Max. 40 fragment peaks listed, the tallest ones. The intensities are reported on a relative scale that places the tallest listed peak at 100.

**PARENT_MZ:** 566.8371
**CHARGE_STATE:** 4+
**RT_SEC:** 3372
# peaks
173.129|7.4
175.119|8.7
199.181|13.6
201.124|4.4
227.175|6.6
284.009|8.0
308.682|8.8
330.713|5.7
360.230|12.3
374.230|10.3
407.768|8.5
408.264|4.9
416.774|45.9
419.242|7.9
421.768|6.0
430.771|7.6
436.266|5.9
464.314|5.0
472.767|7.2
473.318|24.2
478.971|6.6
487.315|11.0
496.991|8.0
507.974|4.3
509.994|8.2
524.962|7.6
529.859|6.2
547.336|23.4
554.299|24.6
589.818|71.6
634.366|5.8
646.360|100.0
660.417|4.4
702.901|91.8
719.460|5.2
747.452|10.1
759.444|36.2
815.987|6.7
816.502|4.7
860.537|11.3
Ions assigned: 173.13 = int SL-CO, 175.12 = y1, 199.18 = int LL-CO, 201.12 = int SL, 227.18 = int LL, 308.68 = b5-H2O^2, 374.23 = b6^2, 419.24 = b3, 421.77 = b7-H2O^2, 430.77 = b7^2, 472.77 = y8^2, 487.32 = b8^2, 547.34 = b4, 554.30 = y9^2, 589.82 = y10^2, 634.37 = b5, 646.36 = y11^2, 702.90 = y12^2, 719.46 = a6, 747.45 = b6, 759.44 = y13^2, 815.99 = y14^2, 860.54 = b7
Best candidate: RVYKSLLLLAYLIRNGSER
Match confidence: 0.99
Mods: none | Calculated mass: 2263.3165 Da | Error: +1.2 ppm | Bonds covered: 10 of 18 | Source protein: Clathrin interactor 1 (CLINT1, Q14677) | Position in protein: 78-96 | Observed mass: 2263.319 Da

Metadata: The sample derives from Homo sapiens. Proteins were cut into peptides with trypsin. Fragmentation technique: HCD.